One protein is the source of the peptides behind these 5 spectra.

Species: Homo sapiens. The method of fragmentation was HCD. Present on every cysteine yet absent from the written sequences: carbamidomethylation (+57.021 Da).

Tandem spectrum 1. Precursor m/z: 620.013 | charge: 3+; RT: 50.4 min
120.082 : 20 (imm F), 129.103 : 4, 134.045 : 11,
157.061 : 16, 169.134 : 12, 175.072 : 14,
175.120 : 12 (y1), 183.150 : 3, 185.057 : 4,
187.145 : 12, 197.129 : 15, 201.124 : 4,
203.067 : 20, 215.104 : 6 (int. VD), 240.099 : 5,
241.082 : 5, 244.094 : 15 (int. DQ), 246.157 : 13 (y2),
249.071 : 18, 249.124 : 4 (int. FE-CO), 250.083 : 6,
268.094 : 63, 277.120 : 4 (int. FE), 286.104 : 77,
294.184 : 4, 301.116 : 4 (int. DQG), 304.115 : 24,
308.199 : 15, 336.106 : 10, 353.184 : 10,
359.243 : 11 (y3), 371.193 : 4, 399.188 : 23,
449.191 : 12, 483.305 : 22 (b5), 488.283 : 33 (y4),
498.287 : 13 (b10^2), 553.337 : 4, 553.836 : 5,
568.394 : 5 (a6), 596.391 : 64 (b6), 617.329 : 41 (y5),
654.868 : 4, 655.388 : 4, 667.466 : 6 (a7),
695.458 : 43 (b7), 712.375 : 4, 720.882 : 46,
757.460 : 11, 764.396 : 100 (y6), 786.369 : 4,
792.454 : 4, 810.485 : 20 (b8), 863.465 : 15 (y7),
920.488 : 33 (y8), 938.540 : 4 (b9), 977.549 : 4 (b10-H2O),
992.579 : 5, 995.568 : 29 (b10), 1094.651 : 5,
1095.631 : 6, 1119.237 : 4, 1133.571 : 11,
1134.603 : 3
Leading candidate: RVVGALVDQGVFEELAR, 99%

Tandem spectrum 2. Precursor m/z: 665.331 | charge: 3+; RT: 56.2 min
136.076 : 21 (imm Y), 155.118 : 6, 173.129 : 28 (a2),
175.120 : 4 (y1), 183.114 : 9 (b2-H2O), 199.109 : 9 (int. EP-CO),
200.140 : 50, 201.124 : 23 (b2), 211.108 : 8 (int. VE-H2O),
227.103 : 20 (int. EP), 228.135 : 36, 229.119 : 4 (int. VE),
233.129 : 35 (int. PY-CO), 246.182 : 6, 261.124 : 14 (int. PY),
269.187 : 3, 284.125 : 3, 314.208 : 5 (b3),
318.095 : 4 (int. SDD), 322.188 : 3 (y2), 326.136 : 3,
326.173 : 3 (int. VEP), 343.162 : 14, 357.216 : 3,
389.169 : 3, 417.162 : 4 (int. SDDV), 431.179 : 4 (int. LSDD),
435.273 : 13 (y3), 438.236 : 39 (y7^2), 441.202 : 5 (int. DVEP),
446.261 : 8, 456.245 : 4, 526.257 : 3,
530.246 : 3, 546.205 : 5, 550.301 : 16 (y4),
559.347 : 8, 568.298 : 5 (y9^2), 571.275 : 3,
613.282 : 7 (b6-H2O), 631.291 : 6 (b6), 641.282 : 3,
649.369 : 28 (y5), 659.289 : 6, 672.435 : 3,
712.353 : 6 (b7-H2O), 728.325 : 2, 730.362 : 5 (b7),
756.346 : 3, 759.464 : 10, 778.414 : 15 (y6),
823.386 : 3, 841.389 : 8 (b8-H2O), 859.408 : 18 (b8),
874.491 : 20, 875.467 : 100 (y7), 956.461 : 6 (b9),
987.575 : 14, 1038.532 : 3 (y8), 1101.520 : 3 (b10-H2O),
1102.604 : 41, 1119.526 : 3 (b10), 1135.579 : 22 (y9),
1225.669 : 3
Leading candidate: SLLSDDVEPYPEVDIFR, 99%

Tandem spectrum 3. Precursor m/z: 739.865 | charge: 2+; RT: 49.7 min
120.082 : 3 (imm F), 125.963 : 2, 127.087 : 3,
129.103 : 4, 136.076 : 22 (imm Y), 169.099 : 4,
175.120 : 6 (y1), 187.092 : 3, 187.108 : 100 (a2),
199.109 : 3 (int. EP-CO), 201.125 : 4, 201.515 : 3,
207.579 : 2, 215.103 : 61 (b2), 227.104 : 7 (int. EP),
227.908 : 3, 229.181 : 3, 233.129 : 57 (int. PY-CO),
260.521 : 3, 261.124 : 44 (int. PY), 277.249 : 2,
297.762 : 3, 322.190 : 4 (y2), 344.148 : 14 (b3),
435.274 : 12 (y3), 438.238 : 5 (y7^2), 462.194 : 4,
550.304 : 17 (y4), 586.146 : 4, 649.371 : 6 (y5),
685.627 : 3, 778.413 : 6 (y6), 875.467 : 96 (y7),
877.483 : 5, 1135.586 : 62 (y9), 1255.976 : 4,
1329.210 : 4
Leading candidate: DVEPYPEVDIFR, 99%

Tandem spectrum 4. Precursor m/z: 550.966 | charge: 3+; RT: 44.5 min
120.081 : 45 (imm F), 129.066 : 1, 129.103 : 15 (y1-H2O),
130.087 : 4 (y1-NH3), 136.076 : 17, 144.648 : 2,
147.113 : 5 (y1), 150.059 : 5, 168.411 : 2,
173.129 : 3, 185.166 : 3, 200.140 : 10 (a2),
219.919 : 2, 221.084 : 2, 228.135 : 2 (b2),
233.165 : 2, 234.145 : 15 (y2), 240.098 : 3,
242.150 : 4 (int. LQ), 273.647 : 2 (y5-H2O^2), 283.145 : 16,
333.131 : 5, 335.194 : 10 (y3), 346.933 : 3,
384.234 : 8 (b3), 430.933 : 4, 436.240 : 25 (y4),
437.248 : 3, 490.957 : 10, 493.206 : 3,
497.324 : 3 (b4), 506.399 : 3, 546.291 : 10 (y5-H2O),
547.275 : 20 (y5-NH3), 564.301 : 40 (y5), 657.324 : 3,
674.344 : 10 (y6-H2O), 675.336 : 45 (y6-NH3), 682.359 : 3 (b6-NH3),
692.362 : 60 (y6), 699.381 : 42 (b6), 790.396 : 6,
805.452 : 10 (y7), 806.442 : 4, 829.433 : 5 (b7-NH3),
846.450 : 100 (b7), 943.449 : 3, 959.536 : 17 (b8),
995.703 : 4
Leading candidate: VQRISDFLQQTTSK, 99%

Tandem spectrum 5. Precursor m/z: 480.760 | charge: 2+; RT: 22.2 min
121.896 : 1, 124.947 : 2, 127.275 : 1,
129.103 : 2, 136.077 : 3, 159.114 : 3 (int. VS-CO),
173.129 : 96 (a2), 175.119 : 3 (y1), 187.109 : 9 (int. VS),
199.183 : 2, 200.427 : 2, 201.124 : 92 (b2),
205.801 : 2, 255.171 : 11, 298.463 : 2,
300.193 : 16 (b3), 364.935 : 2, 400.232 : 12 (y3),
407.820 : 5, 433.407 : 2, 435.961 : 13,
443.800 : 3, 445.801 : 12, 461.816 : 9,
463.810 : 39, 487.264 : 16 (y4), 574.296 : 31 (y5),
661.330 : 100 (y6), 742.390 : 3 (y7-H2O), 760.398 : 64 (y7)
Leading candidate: SLVSSSPQR, 99%

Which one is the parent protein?
TBC1 domain family member 9 (TBC1D9, Q6ZT07).

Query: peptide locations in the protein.
VQRISDFLQQTTSK (392-405), SLVSSSPQR (429-437), RVVGALVDQGVFEELAR (638-654), SLLSDDVEPYPEVDIFR (756-772), DVEPYPEVDIFR (761-772).

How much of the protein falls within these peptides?
Residues covered: 57; residues in the protein: 1266; coverage: 5%.